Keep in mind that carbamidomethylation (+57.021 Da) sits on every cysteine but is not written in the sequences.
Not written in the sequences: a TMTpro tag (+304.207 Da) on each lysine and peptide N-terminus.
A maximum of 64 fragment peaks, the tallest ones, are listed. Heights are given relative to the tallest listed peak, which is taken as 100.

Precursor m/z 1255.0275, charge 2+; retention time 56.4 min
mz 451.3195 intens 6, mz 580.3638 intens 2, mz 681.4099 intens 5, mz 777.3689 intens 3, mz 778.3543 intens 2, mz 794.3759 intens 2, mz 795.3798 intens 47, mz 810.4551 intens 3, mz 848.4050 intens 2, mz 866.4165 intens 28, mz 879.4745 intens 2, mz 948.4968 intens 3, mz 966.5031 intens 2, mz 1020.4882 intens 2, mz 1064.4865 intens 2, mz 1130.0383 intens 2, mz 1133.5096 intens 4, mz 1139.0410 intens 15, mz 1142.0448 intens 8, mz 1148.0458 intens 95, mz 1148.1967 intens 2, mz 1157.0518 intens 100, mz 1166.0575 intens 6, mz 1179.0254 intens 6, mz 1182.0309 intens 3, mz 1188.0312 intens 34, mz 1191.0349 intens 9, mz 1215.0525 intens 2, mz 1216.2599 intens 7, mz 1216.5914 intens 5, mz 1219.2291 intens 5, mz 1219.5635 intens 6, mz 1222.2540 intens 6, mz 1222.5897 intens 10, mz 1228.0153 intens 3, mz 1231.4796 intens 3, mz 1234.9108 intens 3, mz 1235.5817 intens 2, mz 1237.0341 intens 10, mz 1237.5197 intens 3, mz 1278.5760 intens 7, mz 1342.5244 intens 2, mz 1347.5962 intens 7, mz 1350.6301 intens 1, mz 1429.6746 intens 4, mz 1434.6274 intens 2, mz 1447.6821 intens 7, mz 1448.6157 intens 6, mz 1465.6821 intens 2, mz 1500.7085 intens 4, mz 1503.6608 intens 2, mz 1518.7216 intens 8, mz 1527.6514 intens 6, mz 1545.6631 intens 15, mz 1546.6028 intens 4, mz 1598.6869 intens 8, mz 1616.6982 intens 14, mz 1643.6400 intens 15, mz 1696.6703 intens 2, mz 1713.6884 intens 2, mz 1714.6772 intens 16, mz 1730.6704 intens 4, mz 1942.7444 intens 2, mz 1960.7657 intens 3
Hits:
1. SNSSDAPGEES(ph)SS(ph)ETEK 0.95
Theoretical neutral mass: 2508.0439 Da
Mass error: -1.4 ppm
Explained intensity: 34%
Bond coverage: 9 of 16
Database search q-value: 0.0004
Taxon: Mus musculus
Neutral mass: 2508.040 Da
Fragment ions: 451.3195 = y1+, 580.3638 = y2+, 681.4099 = y3+, 777.3689 = b5-H2O+, 778.3543 = b5-NH3+, 795.3798 = b5+, 810.4551 = y4+, 848.4050 = b6-H2O+, 866.4165 = b6+, 879.4745 = y5-H3PO4+, 966.5031 = y6-H3PO4+, 1020.4882 = b8+, 1064.4865 = y6+, 1133.5096 = y7-H3PO4+, 1231.4796 = y7+, 1278.5760 = b10+, 1342.5244 = y8-H2O+, 1347.5962 = b11-H3PO4+, 1434.6274 = b12-H3PO4+, 1448.6157 = y10-H3PO4+, 1545.6631 = y11-H3PO4+, 1616.6982 = y12-H3PO4+, 1643.6400 = y11+, 1696.6703 = y12-H2O+, 1714.6772 = y12+, 1730.6704 = b14-H3PO4+, 1960.7657 = b16-H3PO4+

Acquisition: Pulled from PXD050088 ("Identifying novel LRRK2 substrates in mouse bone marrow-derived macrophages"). Species: Mus musculus. Sample details: material: bone marrow-derived macrophages. Enzyme used for proteolysis: trypsin. Fragmentation by CID; spectra measured on Orbitrap Eclipse.